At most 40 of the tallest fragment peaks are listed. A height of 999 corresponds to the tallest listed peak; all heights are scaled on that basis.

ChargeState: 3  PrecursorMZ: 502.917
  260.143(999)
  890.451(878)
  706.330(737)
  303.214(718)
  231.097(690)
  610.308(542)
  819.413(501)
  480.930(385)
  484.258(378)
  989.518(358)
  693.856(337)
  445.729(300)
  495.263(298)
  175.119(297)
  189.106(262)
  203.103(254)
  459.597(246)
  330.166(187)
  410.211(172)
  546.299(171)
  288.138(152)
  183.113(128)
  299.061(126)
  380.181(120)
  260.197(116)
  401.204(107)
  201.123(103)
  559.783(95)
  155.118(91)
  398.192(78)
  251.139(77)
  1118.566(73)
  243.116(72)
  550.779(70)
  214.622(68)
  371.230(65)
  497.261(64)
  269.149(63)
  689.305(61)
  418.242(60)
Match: C(pam)LTEVALC(cam)QDKR (75%); or something unlisted (25%)
Measured neutral mass: 1505.729 Da
Labelled peaks: 260.143 a2; 890.451 y7; 706.330 y5; 303.214 y2; 231.097 int(TE); 610.308 y10(2+); 819.413 y6; 989.518 y8; 445.729 y7(2+); 495.263 y8(2+); 175.119 y1; 203.103 int(TE-CO); 330.166 int(TEV); 410.211 y6(2+); 546.299 y4; 288.138 b2; 401.204 y6-H2O(2+); 559.783 y9(2+); 1118.566 y9; 550.779 y9-H2O(2+); 689.305 y5-NH3; 418.242 y3

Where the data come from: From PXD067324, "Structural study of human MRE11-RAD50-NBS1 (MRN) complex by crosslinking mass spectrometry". Organism: Homo sapiens. MRN (Expi293F) with 80 bp dsDNA, ATP and ATM crosslinked with BS3, SDS-PAGE, in-gel trypsin digestion, C18 StageTips; EASY-nLC 1200 55 cm C18 column, Orbitrap Exploris 480 DDA top10, stepped HCD; xiSEARCH crosslink search. Recorded for this sample: material: purified recombinant MRN complex with ATM and DNA; strain: Expi293F (expression host); treatment: BS3 crosslinking with 80 bp dsDNA, ATP and ATM; extract: in-gel trypsin digest. Enzyme used for proteolysis: trypsin. The peptides were measured on Orbitrap Exploris 480. These are deconvoluted peaks, so an ion of higher charge, the precursor included, can appear at its 1+ m/z.